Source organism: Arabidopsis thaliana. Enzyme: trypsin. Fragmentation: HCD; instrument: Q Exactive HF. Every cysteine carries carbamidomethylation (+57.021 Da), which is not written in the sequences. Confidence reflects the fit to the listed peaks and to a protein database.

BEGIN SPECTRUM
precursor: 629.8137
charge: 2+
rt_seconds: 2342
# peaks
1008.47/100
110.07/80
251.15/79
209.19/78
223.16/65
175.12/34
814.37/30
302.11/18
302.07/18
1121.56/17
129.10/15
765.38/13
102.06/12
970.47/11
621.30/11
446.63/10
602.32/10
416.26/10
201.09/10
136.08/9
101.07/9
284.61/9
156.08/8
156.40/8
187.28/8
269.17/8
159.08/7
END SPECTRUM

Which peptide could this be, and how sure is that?
HLNEYGEAGLR 0.99

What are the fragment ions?
E immonium 102.06
H immonium 110.07
Y immonium 136.08
y1 175.12
internal EA 201.09
a2 223.16
b2 251.15
y4 416.26
y6 602.32
precursor-NH3++ 621.30
y7 765.38
y9 1008.47
y10 1121.56